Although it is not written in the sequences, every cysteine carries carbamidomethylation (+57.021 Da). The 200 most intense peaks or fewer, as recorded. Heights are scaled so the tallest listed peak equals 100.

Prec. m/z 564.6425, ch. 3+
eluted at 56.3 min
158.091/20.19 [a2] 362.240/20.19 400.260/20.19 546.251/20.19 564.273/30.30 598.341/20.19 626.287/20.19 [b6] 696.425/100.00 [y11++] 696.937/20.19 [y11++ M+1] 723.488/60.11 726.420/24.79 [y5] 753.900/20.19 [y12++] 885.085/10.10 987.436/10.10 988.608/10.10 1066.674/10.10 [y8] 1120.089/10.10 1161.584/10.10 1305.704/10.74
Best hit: NADPEVNLLFYLRK
Certainty: 0.90
Mass error: +0.8 ppm; Observed mass: 1690.906 Da

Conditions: Protein cleavage by trypsin.